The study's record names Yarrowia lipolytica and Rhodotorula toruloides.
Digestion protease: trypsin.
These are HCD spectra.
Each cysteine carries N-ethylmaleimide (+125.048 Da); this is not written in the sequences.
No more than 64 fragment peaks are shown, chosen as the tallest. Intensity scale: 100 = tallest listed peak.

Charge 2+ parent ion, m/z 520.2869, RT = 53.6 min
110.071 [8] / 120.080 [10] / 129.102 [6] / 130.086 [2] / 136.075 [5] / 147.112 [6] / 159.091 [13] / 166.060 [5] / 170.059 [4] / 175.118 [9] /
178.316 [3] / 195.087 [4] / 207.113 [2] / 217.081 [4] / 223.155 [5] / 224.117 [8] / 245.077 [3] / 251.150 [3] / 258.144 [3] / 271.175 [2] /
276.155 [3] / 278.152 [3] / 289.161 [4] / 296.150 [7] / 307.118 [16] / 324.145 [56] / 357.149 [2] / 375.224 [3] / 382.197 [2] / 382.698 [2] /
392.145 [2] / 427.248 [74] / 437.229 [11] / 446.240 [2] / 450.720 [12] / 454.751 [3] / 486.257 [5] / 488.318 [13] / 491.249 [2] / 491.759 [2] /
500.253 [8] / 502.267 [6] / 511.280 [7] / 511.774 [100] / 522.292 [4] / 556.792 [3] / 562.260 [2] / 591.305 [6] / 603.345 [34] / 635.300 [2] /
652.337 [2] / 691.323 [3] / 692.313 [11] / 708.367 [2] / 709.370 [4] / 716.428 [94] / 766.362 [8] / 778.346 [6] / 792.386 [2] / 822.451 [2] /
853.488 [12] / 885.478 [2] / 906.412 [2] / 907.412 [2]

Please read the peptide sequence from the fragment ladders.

The neutral mass of the precursor (m/z 520.2869, 2+) is 1038.559 Da.

Reading the y ions from the C-terminus, with water plus a proton (19.018) as the start:
y1 175.118: +156.100 = R
y? 488.318: +313.200 = unidentified residues
y? 603.345: +115.027 = D
y? 716.428: +113.083 = L/I
y? 853.488: +137.060 = H
Delta mass, final y ion to intact peptide (MH+): 186.08 = W

The b ions, taken from the N-terminus, build up from a proton (1.007):
b2 324.145: +323.138 = a mass that would fit H + W
b3 437.229: +113.084 = L/I

Sequence with mass gaps: WHLD<gap 313.200>R. Each L may be isoleucine.

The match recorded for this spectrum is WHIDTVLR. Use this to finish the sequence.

TVL weighs 313.200, for the gap of 313.200.
Calculated mass 1038.561 Da; observed 1038.559 Da.

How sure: secure
Peak assignments: 110.071 -> H immonium; 159.091 -> W immonium; 175.118 -> y1; 217.081 -> int DT; 223.155 -> int HI-CO; 251.150 -> int HI; 271.175 -> y2-NH3; 296.150 -> a2; 324.145 -> b2; 427.248 -> y7++; 437.229 -> b3; 488.318 -> y4; 511.280 -> prec-H2O++; 511.774 -> prec-NH3++; 603.345 -> y5; 716.428 -> y6; 853.488 -> y7
Likely also present: WREYGVDEFVEK/3 at m/z 519.58, with 147.112 -> y1; 276.155 -> y2; 375.224 -> y3; 522.292 -> y4; 692.313 -> b5; 766.362 -> y6; 906.412 -> b7